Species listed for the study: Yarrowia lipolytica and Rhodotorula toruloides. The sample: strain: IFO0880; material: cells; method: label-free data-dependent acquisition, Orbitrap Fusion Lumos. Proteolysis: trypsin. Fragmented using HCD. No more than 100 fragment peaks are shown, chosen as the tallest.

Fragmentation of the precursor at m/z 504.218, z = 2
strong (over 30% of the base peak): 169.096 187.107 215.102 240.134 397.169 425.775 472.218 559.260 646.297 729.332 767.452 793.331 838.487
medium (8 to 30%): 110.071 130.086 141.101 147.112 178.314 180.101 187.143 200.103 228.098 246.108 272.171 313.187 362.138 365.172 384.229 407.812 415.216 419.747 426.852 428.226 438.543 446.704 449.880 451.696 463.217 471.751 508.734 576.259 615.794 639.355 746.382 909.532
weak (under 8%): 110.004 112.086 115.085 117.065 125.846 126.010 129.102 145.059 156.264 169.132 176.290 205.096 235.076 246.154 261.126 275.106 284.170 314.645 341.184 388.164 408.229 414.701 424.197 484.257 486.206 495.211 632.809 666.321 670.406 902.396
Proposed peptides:
  DVM(ox)SMSGHK [0.99]
PTMs: oxidation on M3; Chemical formula: C39H66N12O15S2; Bond coverage: 7 of 8; Precursor neutral mass: 1006.421 Da; Peptide ends: one end was not made by the enzyme; Order not shown by the fragments: S6-G7
Identified fragments:
y1 147.11
y2 284.17
y4 428.23
y5 559.26
y6 646.30
y7 793.33
y7²⁺ 397.17
y8²⁺ 446.70
b2 215.10
b3 362.14
y1-H2O 129.10
y1-NH3 130.09
y6-H2O²⁺ 314.65
y7-CH4SO 729.33
y7-CH4SO²⁺ 365.17
y7-H2O²⁺ 388.16
a2 187.11
p-CH4SO²⁺ 472.22
p-H2O²⁺ 495.21
Imm-H 110.07